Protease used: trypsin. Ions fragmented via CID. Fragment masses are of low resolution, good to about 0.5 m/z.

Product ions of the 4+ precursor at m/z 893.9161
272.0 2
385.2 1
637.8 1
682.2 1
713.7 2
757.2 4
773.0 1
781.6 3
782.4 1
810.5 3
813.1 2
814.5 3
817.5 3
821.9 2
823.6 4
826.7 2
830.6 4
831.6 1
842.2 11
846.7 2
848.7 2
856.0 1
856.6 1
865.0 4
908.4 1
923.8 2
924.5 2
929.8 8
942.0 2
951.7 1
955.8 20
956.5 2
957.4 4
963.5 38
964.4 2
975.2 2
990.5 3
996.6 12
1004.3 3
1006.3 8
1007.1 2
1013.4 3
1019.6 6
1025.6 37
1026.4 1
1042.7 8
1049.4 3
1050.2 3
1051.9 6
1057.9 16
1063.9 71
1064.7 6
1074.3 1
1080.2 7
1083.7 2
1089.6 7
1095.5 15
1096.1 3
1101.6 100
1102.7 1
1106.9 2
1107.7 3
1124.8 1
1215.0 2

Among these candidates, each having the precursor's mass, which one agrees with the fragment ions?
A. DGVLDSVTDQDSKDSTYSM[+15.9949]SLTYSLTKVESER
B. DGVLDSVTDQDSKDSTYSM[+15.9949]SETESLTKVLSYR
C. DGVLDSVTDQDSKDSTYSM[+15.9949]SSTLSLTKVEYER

Choose C, DGVLDSVTDQDSKDSTYSM[+15.9949]SSTLSLTKVEYER. Ion matches (b and y): 22 for A, 23 for B and 25 for C.

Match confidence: 99%
Labelled peaks:
- 757.2: y13^2
- 830.6: y14^2 +M[+15.9949]
- 955.8: y16^2 +YS
- 1006.3: y17^2 +T
- 1049.4: y18^2 +S
- 929.8: y24^3
- 963.5: y25^3 +T
- 996.6: y26^3 +V
- 1025.6: y27^3 +S
- 1063.9: y28^3 +D
- 1101.6: y29^3 +L
- 1013.4: b10-NH3
- 1057.9: y28-NH3^3 or y28-H2O^3